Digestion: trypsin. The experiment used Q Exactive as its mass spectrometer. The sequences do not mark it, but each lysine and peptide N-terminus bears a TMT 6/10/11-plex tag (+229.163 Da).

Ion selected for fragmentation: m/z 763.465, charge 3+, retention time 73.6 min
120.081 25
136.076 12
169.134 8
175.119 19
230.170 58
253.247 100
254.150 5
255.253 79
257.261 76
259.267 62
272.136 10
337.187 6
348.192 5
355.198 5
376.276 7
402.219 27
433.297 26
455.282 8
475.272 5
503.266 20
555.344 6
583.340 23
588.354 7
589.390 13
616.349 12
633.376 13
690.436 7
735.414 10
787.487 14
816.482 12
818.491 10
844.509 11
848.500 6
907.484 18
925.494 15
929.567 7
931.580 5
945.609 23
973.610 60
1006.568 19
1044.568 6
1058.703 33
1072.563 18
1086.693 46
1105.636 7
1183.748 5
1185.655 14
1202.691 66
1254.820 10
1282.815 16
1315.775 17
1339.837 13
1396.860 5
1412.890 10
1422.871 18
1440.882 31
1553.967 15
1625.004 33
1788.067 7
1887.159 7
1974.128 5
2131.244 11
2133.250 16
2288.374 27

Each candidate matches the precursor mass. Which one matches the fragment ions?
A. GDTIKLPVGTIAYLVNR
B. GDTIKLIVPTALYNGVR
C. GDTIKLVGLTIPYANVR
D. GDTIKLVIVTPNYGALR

The answer is A.

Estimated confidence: high, 99%
Assigned peaks:
imm(Y)	136.076
y1	175.119
tag ion	230.170
internal-PVG	254.150
y2-NH3	272.136
internal-IAY	348.192
internal-PVGT	355.198
b2	402.219
b3	503.266
a4	588.354
b4	616.349
y6	735.414
y7	848.500
a5	945.609
b5	973.610
y9	1006.568
a6	1058.703
b6	1086.693
y10	1105.636
b7	1183.748
y11-NH3	1185.655
y11	1202.691
a8	1254.820
b8	1282.815
y12	1315.775
b9	1339.837
a10	1412.890
b10-H2O	1422.871
b10	1440.882
b11	1553.967
b12	1625.004
b13	1788.067
y15	1887.159
precursor	2288.374